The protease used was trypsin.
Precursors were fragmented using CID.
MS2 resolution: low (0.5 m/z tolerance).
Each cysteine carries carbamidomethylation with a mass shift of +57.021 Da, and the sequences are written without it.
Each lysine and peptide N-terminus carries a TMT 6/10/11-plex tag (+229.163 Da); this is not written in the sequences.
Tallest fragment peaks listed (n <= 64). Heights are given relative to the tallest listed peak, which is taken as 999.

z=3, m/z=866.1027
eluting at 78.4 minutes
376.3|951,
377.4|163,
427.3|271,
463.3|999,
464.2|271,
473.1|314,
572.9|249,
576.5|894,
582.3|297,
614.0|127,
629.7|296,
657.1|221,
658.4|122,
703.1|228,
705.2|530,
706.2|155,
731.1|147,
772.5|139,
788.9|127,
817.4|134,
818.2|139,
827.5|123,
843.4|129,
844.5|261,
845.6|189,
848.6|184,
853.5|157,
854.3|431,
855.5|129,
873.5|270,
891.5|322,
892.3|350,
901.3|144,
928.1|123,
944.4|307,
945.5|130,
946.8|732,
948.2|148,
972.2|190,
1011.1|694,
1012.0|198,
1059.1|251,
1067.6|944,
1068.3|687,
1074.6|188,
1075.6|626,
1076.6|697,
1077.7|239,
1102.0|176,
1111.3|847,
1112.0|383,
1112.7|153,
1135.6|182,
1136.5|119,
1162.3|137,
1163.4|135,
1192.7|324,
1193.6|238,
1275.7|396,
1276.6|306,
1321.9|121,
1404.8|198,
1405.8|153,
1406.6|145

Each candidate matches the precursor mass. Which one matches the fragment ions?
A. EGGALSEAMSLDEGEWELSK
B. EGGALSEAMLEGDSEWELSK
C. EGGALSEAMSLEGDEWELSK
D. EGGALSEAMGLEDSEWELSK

Answer: C
A count of matched b and y ions gives 14 for A, 10 for B, 16 for C and 10 for D.

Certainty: 0.99
Fragment matches:
mz,ion
376.3,y1+
377.4,y1+ isotope
463.3,y2+
464.2,y2+ isotope
572.9,b10-H2O++
576.5,y3+
703.1,b12++
788.9,b14++
844.5,b15-H2O++
853.5,b15++ or y13-H2O++
873.5,b7+
891.5,y5+
946.8,b16++
1011.1,b17++
1067.6,b18++
1075.6,b9+
1111.3,b19++
1135.6,y7+
1136.5,y7+ isotope
1192.7,y8+
1193.6,y8+ isotope
1275.7,b11+
1276.6,b11+ isotope
1404.8,b12+
1405.8,b12+ isotope